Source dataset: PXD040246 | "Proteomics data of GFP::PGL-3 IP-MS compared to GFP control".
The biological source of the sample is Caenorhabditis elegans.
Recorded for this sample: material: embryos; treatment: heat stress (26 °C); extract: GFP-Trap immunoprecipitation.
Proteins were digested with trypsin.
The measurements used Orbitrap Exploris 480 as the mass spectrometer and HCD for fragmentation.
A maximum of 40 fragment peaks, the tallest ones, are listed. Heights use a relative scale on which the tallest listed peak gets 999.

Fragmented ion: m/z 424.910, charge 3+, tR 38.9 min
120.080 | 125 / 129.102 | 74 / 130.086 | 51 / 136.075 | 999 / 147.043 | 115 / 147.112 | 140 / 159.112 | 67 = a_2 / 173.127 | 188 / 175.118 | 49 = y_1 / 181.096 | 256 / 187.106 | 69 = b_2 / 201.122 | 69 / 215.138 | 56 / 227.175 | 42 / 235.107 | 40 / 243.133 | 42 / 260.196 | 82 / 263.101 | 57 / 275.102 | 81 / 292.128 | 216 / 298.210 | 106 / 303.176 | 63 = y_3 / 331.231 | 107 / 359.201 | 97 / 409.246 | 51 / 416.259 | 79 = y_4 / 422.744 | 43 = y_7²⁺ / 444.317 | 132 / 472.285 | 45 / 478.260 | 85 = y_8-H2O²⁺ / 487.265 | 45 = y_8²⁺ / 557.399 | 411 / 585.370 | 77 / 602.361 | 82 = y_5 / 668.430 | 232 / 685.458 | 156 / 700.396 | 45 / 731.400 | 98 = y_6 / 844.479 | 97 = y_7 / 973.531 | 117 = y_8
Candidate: VSIELEK(cm)LGAR (75%)
Precursor neutral mass: 1271.708 Da